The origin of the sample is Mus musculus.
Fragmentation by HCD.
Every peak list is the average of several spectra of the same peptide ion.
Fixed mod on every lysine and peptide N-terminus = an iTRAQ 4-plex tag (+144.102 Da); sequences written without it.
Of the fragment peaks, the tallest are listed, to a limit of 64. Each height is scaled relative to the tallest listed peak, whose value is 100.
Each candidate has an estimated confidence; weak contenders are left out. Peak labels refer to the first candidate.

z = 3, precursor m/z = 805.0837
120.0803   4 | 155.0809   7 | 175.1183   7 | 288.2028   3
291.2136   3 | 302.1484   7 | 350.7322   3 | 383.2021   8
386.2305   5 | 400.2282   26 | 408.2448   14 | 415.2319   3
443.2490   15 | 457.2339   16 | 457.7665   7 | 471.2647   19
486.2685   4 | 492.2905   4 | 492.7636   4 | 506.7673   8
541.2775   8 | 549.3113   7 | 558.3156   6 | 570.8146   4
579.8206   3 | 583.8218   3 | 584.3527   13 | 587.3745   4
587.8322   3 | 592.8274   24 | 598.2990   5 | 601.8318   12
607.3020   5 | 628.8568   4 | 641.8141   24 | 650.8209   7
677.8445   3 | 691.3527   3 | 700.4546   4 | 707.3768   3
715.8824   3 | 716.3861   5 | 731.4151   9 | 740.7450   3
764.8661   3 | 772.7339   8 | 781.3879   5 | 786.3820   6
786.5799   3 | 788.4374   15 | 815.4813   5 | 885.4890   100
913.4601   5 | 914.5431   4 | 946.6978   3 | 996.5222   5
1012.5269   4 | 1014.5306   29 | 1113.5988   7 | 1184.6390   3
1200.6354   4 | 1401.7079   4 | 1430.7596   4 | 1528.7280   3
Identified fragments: 175.1183 [y1]; 400.2282 [y4]; 471.2647 [y5]; 584.3527 [y6]; 731.4151 [y7]; 788.4374 [y8]; 885.4890 [y9]; 443.2490 [y9^2]; 1014.5306 [y10]; 1113.5988 [y11]; 1200.6354 [y12]; 1401.7079 [y14]; 913.4601 [b5]; 457.2339 [b5^2]; 1012.5269 [b6]; 506.7673 [b6^2]; 607.3020 [b8^2]; 650.8209 [b9^2]; 383.2021 [y4-NH3]; 996.5222 [y10-H2O]; 587.3745 [b3-H3PO4]; 700.4546 [b4-H3PO4]; 350.7322 [b4-H3PO4^2]; 815.4813 [b5-H3PO4]; 408.2448 [b5-H3PO4^2]; 914.5431 [b6-H3PO4]; 541.2775 [b7-H2O^2]; 558.3156 [b8-H3PO4^2]; 598.2990 [b8-H2O^2]; 601.8318 [b9-H3PO4^2]; 641.8141 [b9-H2O^2]; 691.3527 [b10-H2O^2]; 1430.7596 [b11-H3PO4]; 715.8824 [b11-H3PO4^2]; 155.0809 [int. PG]; 302.1484 [int. PGF]; 415.2319 [int. PGFL]; 486.2685 [int. PGFLA]; 120.0803 [F immonium]; 716.3861 [b11-H3PO4^2 iso1]
Candidate peptides: {"KTS(+79.97)LDVSNSVEPGFLAPGAR": "65%", "KT(+79.97)SLDVSNSVEPGFLAPGAR": "35%"}
The fragments leave the site open.